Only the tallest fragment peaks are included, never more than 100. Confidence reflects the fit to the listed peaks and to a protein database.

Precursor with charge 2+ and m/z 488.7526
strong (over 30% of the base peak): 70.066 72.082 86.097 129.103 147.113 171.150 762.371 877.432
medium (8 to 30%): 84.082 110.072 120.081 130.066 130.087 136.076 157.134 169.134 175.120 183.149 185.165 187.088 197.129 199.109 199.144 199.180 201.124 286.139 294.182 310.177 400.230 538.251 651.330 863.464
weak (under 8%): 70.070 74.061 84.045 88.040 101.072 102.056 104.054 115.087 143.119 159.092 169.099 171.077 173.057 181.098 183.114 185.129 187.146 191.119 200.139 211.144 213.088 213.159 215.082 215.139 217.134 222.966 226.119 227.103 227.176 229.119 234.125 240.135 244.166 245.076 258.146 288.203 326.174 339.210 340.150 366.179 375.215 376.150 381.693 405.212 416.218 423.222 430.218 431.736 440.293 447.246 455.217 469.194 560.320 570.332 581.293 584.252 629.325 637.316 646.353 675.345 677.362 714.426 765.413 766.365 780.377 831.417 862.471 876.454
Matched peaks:
y1	147.113
y2	294.182
y3	423.222
y4	538.251
y5	651.330
y6	780.377
y7	877.432
b2	197.129
b3	326.174
y1-H2O	129.103
y1-NH3	130.087
y3-H2O	405.212
y6-H2O	762.371
y6-H2O^2	381.693
y7-H2O^2	430.218
a2	169.134
internal-PT(fo)-CO	199.109
internal-LD-CO	201.124
internal-PT(fo)	227.103
internal-LD	229.119
internal-DE	245.076
internal-PT(fo)LD	455.217
P immonium	70.066
V immonium	72.082
E-H2O immonium	84.045
K-NH3 immonium	84.082
L/I immonium	86.097
D immonium	88.040
E immonium	102.056
F immonium	120.081
Match: VPT(fo)LDEFK - 0.90
Formula: C45H69N9O15; Monoisotopic mass: 975.4913 Da; Bond coverage: 7 of 7; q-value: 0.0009; Residues the ladder does not order: none

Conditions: The sample was prepared from Sordaria macrospora. Sample conditions: material: mycelium; medium: Sordaria Westergaard's medium with 50 nM biotin and 40 mg/L arginine; time: 4 days growth; treatment: biotin boost 10 µM, 30 min; extract: biotin affinity purification (Strep-Tactin). The digestion used trypsin. Measurements were performed with Q Exactive HF as the instrument. Fragment peaks have been charge-reduced to 1+ wherever their charge could be determined.